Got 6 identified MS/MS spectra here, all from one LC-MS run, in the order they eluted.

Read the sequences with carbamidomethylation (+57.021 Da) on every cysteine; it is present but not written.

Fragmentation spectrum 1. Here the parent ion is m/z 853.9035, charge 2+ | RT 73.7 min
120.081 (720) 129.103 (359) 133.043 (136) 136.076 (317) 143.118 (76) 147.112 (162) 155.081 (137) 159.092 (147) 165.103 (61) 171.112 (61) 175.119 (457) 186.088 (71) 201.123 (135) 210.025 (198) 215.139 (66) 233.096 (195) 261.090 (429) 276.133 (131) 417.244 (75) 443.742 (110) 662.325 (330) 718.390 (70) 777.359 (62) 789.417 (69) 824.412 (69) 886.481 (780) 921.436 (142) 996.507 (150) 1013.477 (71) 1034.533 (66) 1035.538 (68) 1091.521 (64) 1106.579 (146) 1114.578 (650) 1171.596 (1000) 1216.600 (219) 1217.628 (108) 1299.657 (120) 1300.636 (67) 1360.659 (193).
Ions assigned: 1171.596 is y11 | 886.481 is y8 | 120.081 is imm F | 1114.578 is y10 | 175.119 is y1 | 261.090 is b2 | 233.096 is a2 | 155.081 is internal-GP | 276.133 is internal-FQ | 1299.657 is y12 | 443.742 is y8^2+ | 417.244 is y3 | 186.088 is internal-QG | 718.390 is y6
Best candidate: MEFQGPMPAGMLIER
Est. probability: 99%
Intensity explained: 58%; Residues whose order the peaks leave open: M1-E2, P6-M7, P8-A9, G10-L12, I13-E14

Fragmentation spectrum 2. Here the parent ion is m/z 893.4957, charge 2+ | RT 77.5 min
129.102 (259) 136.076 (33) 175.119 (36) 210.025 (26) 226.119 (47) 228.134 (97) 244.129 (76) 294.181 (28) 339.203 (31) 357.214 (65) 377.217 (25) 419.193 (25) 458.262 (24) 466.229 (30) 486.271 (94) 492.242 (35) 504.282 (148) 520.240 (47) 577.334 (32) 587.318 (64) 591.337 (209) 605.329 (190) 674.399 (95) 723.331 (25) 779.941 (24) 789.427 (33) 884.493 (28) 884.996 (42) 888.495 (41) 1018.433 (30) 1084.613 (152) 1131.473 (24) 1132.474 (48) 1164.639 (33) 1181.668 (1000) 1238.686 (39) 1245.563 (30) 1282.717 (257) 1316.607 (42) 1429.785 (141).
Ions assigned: 1181.668 is y10 | 1282.717 is y11 | 591.337 is y10^2+ | 605.329 is b5 | 1084.613 is y9 | 504.282 is b4 | 1429.785 is y12 | 674.399 is y5 | 486.271 is b4-H2O | 244.129 is internal-DK | 357.214 is b3 | 587.318 is b5-H2O | 884.996 is precursor-H2O^2+ 13C | 888.495 is y7 | 175.119 is y1 | 492.242 is internal-DKFT | 789.427 is y6 | 1164.639 is y10-NH3 | 577.334 is a5 | 339.203 is b3-H2O | 294.181 is internal-PPV | 884.493 is precursor-H2O^2+ | 377.217 is internal-KFT
Best candidate: IDKFTPPVVN[Deamidated]VTWLR
Est. probability: 99%
Intensity explained: 77%; Residues whose order the peaks leave open: I1-K3, P7-V8, V11-L14

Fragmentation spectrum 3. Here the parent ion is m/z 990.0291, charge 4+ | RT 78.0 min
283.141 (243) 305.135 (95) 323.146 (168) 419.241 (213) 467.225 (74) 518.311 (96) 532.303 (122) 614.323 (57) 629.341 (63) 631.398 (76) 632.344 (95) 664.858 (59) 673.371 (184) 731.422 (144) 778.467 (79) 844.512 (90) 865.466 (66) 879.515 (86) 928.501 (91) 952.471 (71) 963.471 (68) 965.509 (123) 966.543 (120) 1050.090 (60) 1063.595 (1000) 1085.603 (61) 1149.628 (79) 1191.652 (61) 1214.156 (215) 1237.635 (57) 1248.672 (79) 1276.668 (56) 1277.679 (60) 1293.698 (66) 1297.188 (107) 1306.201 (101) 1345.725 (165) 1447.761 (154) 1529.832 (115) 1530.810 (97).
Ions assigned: 1063.595 is y9 | 283.141 is internal-GQP | 1214.156 is b22^2+ | 419.241 is y3 | 673.371 is y12^2+ | 323.146 is b3 | 1345.725 is y12 | 731.422 is b7 | 532.303 is y9^2+ | 966.543 is y8 | 1529.832 is y14 | 1297.188 is b24-H2O^2+ | 1306.201 is b24^2+ | 1530.810 is b29-NH3^2+ | 518.311 is y4 | 632.344 is b6 | 305.135 is b3-H2O | 844.512 is b8 | 879.515 is y7 | 778.467 is y6 | 1248.672 is y11 | 1149.628 is b21^2+ | 631.398 is y5 | 467.225 is internal-PSPGQ | 1293.698 is y23^2+ | 629.341 is b12^2+ | 1085.603 is b20^2+ | 1191.652 is y10 | 1050.090 is b19^2+ | 664.858 is y12-NH3^2+
Best candidate: HGQPLVVLQGNNIILEHHVAQEPSPGQPSTFIVPFR as its M+1 isotope
Est. probability: 90%
Intensity explained: 84%; Residues whose order the peaks leave open: H1-Q3, P4-V6, Q9-N12, I14-V19, P23-S24, P34-R36

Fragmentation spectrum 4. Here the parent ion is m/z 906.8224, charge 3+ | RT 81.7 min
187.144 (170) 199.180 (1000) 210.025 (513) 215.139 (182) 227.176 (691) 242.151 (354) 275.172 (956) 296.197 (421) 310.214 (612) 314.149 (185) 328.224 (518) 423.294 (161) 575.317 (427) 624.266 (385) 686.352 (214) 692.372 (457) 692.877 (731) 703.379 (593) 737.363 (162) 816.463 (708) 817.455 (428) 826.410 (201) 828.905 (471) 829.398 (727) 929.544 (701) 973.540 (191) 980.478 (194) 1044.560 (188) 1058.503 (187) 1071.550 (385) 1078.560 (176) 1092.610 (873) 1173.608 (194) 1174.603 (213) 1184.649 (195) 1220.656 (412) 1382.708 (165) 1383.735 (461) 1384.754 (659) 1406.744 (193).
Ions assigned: 199.180 is a2 | 275.172 is y2 | 1092.610 is y9 | 816.463 is y7 | 929.544 is y8 | 227.176 is b2 | 310.214 is b3-H2O | 703.379 is y6 | 328.224 is b3 | 575.317 is y5 | 1220.656 is y10 | 242.151 is internal-QI | 686.352 is y6-NH3 | 1184.649 is b11 | 314.149 is internal-QNA | 215.139 is internal-IT | 187.144 is internal-IT-CO | 423.294 is b4-H2O
Best candidate: IITITGTQDQIQNAQYLLQNSVKQ as its M+1 isotope
Est. probability: 90%
Intensity explained: 54%; Residues whose order the peaks leave open: I4-I11, Q12-A14, N20-V22, K23-Q24

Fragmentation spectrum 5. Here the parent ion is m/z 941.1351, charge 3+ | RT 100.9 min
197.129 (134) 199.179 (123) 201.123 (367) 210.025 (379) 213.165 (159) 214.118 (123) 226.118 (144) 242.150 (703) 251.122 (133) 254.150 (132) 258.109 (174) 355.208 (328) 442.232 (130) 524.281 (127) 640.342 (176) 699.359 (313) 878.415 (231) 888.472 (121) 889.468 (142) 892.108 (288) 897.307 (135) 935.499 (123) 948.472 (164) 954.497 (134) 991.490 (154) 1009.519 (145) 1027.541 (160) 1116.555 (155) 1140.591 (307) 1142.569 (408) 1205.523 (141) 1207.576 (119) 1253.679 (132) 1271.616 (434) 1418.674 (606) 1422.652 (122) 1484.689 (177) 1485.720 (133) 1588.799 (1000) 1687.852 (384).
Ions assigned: 1588.799 is y14 | 242.150 is b3 | 1418.674 is y12 | 1271.616 is y11 | 1142.569 is y10 | 1687.852 is y15 | 201.123 is y2-NH3 | 355.208 is y3 | 699.359 is y6 | 258.109 is internal-QE | 1027.541 is y9 | 1009.519 is y9-H2O | 442.232 is internal-ALQE
Best candidate: GALQEASEAYLVGLFEDTNLCAIHAK as its M+1 isotope
Est. probability: 90%
Intensity explained: 54%; Residues whose order the peaks leave open: G1-L3, Q4-L11, G13-L14, T18-L20, C21-I23, H24-K26

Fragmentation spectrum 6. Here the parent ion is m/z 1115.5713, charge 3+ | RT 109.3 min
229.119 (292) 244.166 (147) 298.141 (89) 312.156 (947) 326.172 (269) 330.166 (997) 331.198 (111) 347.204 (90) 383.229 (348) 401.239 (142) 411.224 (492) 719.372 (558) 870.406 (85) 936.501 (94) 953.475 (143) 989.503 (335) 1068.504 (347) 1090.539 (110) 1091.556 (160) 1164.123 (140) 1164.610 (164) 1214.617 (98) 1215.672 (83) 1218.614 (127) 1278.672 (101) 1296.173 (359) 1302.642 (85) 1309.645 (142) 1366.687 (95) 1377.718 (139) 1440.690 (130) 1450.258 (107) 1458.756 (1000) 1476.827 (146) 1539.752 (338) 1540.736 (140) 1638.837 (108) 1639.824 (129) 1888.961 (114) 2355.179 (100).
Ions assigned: 1458.756 is y25^2+ | 330.166 is b3 | 312.156 is b3-H2O | 719.372 is y6 | 411.224 is b4-H2O | 1296.173 is y22^2+ | 1068.504 is y9 | 1539.752 is y13 | 229.119 is b2 | 326.172 is internal-VPE | 244.166 is y2 | 953.475 is y8 | 1309.645 is y11 | 1164.123 is y20^2+ | 1440.690 is y12 | 1888.961 is y16 | 331.198 is y3 | 1638.837 is y14 | 1214.617 is b11
Best candidate: LDTVPEVYTPVLEHLVVMQIDSFPQYSPK
Est. probability: 99%
Intensity explained: 70%; Residues whose order the peaks leave open: L1-D2, P5-V7, Y8-T9, P10-V11, L12-E13, H14-L15, Q19-I20, S22-F23, P24-Y26, P28-K29

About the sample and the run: This one is from Homo sapiens. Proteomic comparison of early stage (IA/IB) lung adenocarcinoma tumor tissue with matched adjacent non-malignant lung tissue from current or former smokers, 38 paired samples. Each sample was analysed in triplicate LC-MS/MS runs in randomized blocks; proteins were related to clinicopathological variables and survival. Sample details: material: lung tissue; clinical group: adjacent non-malignant lung tissue; method: nanoLC-MS/MS, Q Exactive Plus, data-dependent, label-free. How were the ions fragmented? By HCD.